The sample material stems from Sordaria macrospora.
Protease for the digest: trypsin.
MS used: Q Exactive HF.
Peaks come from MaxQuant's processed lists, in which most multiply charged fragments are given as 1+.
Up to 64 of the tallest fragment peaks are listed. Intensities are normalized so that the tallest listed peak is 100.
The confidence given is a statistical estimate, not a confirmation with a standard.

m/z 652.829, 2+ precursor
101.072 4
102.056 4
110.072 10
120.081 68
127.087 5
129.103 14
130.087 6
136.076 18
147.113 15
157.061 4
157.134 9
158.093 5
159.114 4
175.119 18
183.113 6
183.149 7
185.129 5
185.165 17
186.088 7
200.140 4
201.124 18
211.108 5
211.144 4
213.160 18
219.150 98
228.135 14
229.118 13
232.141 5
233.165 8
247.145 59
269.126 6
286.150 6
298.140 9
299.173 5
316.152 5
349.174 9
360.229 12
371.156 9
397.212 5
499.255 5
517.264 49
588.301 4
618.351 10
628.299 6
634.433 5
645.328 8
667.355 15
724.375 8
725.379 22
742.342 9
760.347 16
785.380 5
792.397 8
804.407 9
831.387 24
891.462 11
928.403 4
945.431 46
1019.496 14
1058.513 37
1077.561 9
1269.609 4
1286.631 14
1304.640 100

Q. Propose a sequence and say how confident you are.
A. FVINAS[Formyl]QPASDK
Match confidence: fairly high

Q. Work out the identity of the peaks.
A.
immonium Q 101.072
immonium F 120.081
y1-18 129.103
y1-17 130.087
y1 147.113
internal NA-28 158.093
internal VI-28 185.165
internal NA 186.088
internal IN-28 200.140
internal VI 213.160
a2 219.150
internal IN 228.135
b2 247.145
internal INA 299.173
y3 349.174
b3 360.229
internal PASD 371.156
y5-18 499.255
y5 517.264
y6-17 628.299
y6 645.328
y7-18 742.342
y7 760.347
y8 831.387
y9-17 928.403
y9 945.431
y10 1058.513